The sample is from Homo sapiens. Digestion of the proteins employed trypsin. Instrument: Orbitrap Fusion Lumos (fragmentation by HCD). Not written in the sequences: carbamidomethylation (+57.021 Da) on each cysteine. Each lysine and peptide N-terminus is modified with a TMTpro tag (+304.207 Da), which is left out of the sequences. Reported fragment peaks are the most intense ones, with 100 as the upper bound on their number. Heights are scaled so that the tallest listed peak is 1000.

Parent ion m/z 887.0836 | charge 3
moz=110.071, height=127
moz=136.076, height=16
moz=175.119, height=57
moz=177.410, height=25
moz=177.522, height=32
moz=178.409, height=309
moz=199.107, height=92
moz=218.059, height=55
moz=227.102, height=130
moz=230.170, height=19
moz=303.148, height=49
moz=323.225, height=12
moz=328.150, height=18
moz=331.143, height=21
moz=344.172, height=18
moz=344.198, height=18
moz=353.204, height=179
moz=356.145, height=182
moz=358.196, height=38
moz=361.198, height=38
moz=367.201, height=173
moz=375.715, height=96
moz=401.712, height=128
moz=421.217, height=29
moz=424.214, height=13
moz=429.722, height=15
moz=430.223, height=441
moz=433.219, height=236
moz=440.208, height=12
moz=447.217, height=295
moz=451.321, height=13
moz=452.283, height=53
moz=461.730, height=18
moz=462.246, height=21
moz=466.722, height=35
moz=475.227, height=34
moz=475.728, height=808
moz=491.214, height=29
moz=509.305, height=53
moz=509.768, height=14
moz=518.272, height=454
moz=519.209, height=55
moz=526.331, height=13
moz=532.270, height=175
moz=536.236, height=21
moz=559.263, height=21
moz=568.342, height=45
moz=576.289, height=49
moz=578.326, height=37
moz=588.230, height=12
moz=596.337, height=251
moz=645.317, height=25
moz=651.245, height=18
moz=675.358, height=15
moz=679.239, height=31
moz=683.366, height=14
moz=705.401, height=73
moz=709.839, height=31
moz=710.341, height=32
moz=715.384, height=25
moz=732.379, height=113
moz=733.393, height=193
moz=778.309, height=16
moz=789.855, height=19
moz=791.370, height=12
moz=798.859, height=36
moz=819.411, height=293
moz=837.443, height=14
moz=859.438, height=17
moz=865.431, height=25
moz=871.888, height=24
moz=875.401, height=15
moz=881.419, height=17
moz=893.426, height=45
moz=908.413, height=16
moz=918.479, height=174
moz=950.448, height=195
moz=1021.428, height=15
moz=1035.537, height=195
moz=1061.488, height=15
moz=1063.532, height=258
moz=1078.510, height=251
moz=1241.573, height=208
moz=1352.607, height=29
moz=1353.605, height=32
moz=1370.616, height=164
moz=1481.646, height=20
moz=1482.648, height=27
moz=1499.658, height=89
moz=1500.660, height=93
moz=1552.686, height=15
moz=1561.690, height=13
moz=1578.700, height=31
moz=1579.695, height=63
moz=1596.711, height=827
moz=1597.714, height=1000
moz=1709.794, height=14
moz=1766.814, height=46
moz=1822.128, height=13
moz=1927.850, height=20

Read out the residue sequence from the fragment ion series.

From precursor m/z 887.0836 and charge 3+, the neutral mass comes to 2658.229 Da.

Reading the y ions from the C-terminus, with water plus a proton (19.018) as the start:
y1 175.119: +156.101 = R
y2 361.198: +186.079 = W
y3 462.246: +101.048 = T
y4 576.289: +114.043 = N
y5 675.358: +99.069 = V
y6 732.379: +57.021 = G
y7 819.411: +87.032 = S
y8 918.479: +99.068 = V
y9 1078.510: +160.031 = C(+57.02)
y10 1241.573: +163.063 = Y
y11 1370.616: +129.043 = E
y12 1499.658: +129.042 = E
y13 1596.711: +97.053 = P
y14 1709.794: +113.083 = L/I
y15 1766.814: +57.020 = G
The gap from the last y ion to the whole peptide (MH+) is 892.42, which corresponds to an open gap

With a proton (1.007) as the starting point, the b ladder from the N-terminus reads:
b1 452.283: +451.276 = F with the terminal +304.21
b2 509.305: +57.022 = G
b3 596.337: +87.032 = S
b4 733.393: +137.056 = H
b5 893.426: +160.033 = C(+57.02)
b6 950.448: +57.022 = G
b7 1063.532: +113.084 = L/I
b ion 1927.850: +864.318 = an open gap

Result: FGSHCGIPEEYCVSGVNTWR, 2658.228 Da (calculated). Telling L from I takes more than these masses.

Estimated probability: 99%
Marked peaks:
110.07	Imm-H
136.08	Imm-Y
175.12	y1
199.11	int. PE-CO
218.06	int. CG
227.10	int. PE
331.14	int. CGI
344.17	y2-NH3
356.15	int. PEE
358.20	b4-H2O++
361.20	y2
367.20	b4++
447.22	b5++
452.28	b1
462.25	y3
466.72	b6-H2O++
475.73	b6++
509.31	b2
519.21	int. PEEY
532.27	b7++
559.26	y4-NH3
568.34	a3
576.29	y4
578.33	b3-H2O
596.34	b3
645.32	b9++
675.36	y5
679.24	int. PEEYC
705.40	a4
709.84	b10++
710.34	b10++ 13C
715.38	b4-H2O
732.38	y6
733.39	b4
778.31	int. PEEYCV
789.86	y13-H2O++
791.37	b11++
798.86	y13++
819.41	y7
865.43	a5
893.43	b5
918.48	y8
950.45	b6
1035.54	a7
1061.49	y9-NH3
1063.53	b7
1078.51	y9
1241.57	y10
1352.61	y11-H2O
1353.61	y11-H2O 13C
1370.62	y11
1481.65	y12-H2O
1482.65	y12-H2O 13C
1499.66	y12
1500.66	y12 13C
1578.70	y13-H2O
1579.70	y13-NH3
1596.71	y13
1597.71	y13 13C
1709.79	y14
1766.81	y15
1927.85	b14